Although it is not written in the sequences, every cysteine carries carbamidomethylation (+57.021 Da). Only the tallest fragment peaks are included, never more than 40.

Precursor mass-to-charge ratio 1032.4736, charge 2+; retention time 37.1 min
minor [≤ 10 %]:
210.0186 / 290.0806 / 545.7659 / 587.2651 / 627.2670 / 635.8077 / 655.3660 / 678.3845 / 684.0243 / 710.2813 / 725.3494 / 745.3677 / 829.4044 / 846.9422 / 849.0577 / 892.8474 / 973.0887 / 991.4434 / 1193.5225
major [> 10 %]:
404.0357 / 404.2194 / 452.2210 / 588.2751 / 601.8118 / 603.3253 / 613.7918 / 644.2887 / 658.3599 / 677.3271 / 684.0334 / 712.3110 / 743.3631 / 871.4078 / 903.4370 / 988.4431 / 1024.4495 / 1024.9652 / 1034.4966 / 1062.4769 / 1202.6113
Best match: GVVDESGVQMAQDADASASRA, 0.90
PTMs: none | Formula: C81H134N26O35S | Mass error: +4.9 ppm | Share of listed intensity explained: 19% | Bond coverage: 8 of 20 | Protein: Uncharacterized protein (NEF87_004462, A0ABY6HZ79) | Protein positions: 498-518 | Neutral mass: 2062.933 Da
Assigned peaks:
ion	m/z
y4	404.2194
b6	587.2651
b7	644.2887
y7	677.3271
b8-H2O	725.3494
b8	743.3631
b9	871.4078
y10	991.4434
y11	1062.4769
y12	1193.5225

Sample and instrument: Species sampled: Candidatus Lokiarchaeum ossiferum. Mild formaldehyde crosslinking, detergent lysis, anti-Lokiactin or IgG magnetic-bead IP; on-bead LysC/trypsin digestion, C18 StageTips; nanoLC (Aurora C18, 60 min gradient) on timsTOF HT in DDA-PASEF mode; FragPipe label-free quantification. The sample: material: formaldehyde-crosslinked cell lysate; treatment: anti-Lokiactin antibody pull-down; extract: immunoprecipitation, on-bead digest. The proteins were cleaved with trypsin. MS instrument: timsTOF HT.